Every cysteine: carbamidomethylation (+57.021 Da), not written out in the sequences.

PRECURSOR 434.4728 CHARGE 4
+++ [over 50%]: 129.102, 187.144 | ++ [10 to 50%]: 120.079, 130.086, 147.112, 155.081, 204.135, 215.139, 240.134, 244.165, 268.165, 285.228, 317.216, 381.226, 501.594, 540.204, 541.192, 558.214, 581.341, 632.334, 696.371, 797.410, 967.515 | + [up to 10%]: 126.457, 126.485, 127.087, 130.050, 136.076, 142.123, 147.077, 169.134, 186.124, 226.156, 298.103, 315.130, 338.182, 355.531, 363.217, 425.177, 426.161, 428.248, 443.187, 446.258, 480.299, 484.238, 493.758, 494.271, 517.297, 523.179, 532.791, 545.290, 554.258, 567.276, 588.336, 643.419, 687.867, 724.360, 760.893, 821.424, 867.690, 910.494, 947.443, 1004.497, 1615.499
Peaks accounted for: 147.112 [y1]; 244.165 [y2]; 381.226 [y3]; 480.299 [y4]; 581.341 [y5]; 696.371 [y6]; 797.410 [y7]; 910.494 [y8]; 967.515 [y9]; 532.791 [y10(2+)]; 355.531 [y10(3+)]; 315.130 [b3]; 443.187 [b4]; 558.214 [b5]; 129.102 [y1-H2O]; 130.086 [y1-NH3]; 226.156 [y2-H2O]; 298.103 [b3-NH3]; 425.177 [b4-H2O]; 426.161 [b4-NH3]; 540.204 [b5-H2O]; 541.192 [b5-NH3]; 268.165 [internal IPG]; 338.182 [internal TVH]; 484.238 [internal PGLTD]
Proposed peptide: QGEQDIPGLTDTVHPK
ID confidence: almost certain, 99%
Next best: none
Theoretical neutral mass: 1733.8584 Da
Matched intensity: 45%
Cleavages seen: 13 of 15
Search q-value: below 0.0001
Organism: Sordaria macrospora
Neutral mass: 1733.862 Da

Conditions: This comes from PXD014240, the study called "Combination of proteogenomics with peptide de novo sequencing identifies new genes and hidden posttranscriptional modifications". The sample is from Sordaria macrospora. Recorded for this sample: strain: R19027 (wild type); genotype: wild type; genome: PRJNA391581; material: mycelium; time: 7 days; medium: BMM liquid medium; method: trypsin digestion, pH 8. The sample was digested using trypsin.